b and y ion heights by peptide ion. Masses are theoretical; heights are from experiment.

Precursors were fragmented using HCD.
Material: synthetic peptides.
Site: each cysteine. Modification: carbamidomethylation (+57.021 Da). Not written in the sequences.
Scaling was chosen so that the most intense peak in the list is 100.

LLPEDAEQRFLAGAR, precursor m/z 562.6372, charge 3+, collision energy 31
[175.119:2] "y1";
[227.175:7] "b2";
[303.178:1] "y3";
[374.215:2] "y4";
[395.738:1] "y7 2+";
[459.767:7] "y8 2+";
[524.288:2] "y9 2+";
[559.807:12] "y10 2+";
[617.320:26] "y11 2+";
[634.367:1] "y6";
[681.842:23] "y12 2+";
[730.368:100] "y13 2+";
[786.910:1] "y14 2+"

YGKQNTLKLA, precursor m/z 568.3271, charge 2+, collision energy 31
[203.139:52] "y2";
[221.092:9] "b2";
[331.234:39] "y3";
[349.187:16] "b3";
[458.285:21] "y8 2+";
[467.261:25] "b8 2+";
[477.246:32] "b4";
[486.795:29] "y9 2+";
[523.803:70] "b9 2+";
[591.289:14] "b5";
[692.336:33] "b6";
[805.420:100] "b7";
[933.515:32] "b8";
[972.584:13] "y9"

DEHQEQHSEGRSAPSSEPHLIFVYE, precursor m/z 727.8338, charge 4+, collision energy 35
[148.060:47] "y1";
[245.077:3] "b2";
[311.124:48] "y2";
[382.136:8] "b3";
[452.681:3] "b7 2+";
[510.194:5] "b4";
[588.251:2] "b16 3+";
[631.265:23] "b17 3+";
[639.237:4] "b5";
[663.616:18] "b18 3+";
[709.302:100] "b19 3+";
[746.314:8] "b13 2+";
[746.997:44] "b20 3+";
[767.295:3] "b6";
[784.691:25] "b21 3+";
[833.714:9] "b22 3+";
[838.356:2] "b15 2+";
[881.872:3] "b16 2+";
[946.394:48] "b17 2+";
[994.920:16] "b18 2+";
[1063.450:7] "b19 2+"

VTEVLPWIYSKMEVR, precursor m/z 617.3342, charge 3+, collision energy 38
[175.119:17] "y1";
[201.123:51] "b2";
[274.187:32] "y2";
[330.166:41] "b3";
[331.686:1] "y5 2+";
[375.202:1] "y6 2+";
[403.230:5] "y3";
[429.234:5] "b4";
[456.734:7] "y7 2+";
[513.276:9] "y8 2+";
[534.270:16] "y4";
[606.316:16] "y9 2+";
[654.842:56] "y10 2+";
[662.365:14] "y5";
[711.384:9] "y11 2+";
[749.397:42] "y6";
[912.461:100] "y7";
[1025.545:69] "y8";
[1211.624:24] "y9";
[1308.677:60] "y10";
[1421.761:4] "y11"